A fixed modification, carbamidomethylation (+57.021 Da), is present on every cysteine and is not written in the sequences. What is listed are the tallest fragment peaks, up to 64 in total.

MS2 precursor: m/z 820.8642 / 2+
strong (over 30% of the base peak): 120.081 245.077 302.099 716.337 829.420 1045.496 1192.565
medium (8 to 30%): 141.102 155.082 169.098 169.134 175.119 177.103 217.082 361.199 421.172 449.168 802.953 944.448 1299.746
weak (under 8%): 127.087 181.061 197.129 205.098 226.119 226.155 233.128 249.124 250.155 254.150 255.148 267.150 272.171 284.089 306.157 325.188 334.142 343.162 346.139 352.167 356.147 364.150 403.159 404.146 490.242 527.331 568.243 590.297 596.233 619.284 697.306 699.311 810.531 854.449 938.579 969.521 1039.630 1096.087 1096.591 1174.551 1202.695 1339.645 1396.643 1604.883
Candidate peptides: {"DEGFFTDIPEEWR": "very high"}
Mods: none; Molecular formula: C75H101N17O25; Precursor error: -1.0 ppm; Explained intensity: 74%; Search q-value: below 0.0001; Protein match: HAD-superfamily subfamily IIA hydrolase like protein (Pden_3660, A1B883); Protein positions: 108-120; Protein's organism: Paracoccus denitrificans; Measured neutral mass: 1639.714 Da; Order not shown by the fragments: D1-E2
Identified fragments:
mz,ion
175.119,y1
361.199,y2
490.242,y3
619.284,y4
716.337,y5
829.420,y6
944.448,y7
1045.496,y8
1192.565,y9
1339.645,y10
1396.643,y11
245.077,b2
302.099,b3
449.168,b4
596.233,b5
699.311,y5-NH3
1174.551,y9-H2O
284.089,b3-H2O
217.082,a2
421.172,a4
568.243,a5
177.103,internal-GF-CO
205.098,internal-GF
249.124,internal-FT
334.142,internal-EGF
346.139,internal-FTD-H2O
352.167,internal-GFF
356.147,internal-PEE
364.150,internal-FTD
120.081,imm F

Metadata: Source species: Paracoccus denitrificans PD1222. Recorded for this sample: strain: PD1222; material: cells; time: mid-exponential phase; extract: SDS lysate, tryptic peptides (SP3). The digestion used trypsin. For these measurements the instrument was Q Exactive.